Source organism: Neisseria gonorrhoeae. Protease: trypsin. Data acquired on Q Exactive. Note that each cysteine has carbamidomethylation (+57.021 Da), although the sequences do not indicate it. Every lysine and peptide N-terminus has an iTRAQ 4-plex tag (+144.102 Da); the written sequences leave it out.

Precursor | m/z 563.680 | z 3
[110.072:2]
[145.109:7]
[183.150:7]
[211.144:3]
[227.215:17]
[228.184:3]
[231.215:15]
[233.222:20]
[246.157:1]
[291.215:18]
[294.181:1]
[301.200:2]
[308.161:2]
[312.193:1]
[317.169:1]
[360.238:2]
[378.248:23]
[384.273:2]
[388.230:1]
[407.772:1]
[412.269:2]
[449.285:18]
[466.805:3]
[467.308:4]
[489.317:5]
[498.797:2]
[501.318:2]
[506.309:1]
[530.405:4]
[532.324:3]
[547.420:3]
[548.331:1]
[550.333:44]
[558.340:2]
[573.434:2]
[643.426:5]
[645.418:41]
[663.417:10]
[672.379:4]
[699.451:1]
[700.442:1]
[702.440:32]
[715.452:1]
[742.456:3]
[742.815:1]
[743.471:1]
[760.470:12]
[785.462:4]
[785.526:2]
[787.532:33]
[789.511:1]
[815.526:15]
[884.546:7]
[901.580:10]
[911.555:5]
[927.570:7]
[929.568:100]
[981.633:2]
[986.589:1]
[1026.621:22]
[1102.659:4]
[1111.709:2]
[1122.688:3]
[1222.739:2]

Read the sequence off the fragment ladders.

Taking the precursor at m/z 563.680 with its charge of 3+, we get a neutral mass of 1688.018 Da.

Reading the y ions from the C-terminus, with water plus a proton (19.018) as the start:
y1 291.215: +272.197 = K(+144.10)
y2 378.248: +87.033 = S
y3 449.285: +71.037 = A
y4 550.333: +101.048 = T
y5 663.417: +113.084 = L/I
y6 760.470: +97.053 = P
Last y ion to whole peptide (MH+): 928.56 = unidentified residues

b ladder as read from the N-terminus, with a proton (1.007) as the base:
b ion 645.418: +644.411 = unidentified residues
b ion 702.440: +57.022 = G
b ion 815.526: +113.086 = L/I
b ion 929.568: +114.042 = N
b ion 1026.621: +97.053 = P

Result: <644.411>GLNPLTASK, incomplete where a mass is shown. I and L are not distinguished.

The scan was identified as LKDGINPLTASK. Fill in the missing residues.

644.411 = [iTRAQ4plex]-LK[iTRAQ4plex]D (calculated 644.410)
The whole peptide comes to 1688.020 Da, against 1688.018 measured.

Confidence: 99%
Fragment matches: 145.109 cleaved tag; 183.150 internal-PL-CO; 211.144 internal-PL; 291.215 y1; 294.181 internal-PLT-H2O; 312.193 internal-PLT; 360.238 y2-H2O; 378.248 y2; 388.230 internal-KD; 449.285 y3; 532.324 y4-H2O; 550.333 y4; 558.340 internal-KDGI; 645.418 b3; 663.417 y5; 702.440 b4; 742.456 y6-H2O; 760.470 y6; 787.532 a5; 815.526 b5; 911.555 b6-H2O; 929.568 b6; 1026.621 b7; 1122.688 b8-NH3; 1222.739 b9-H2O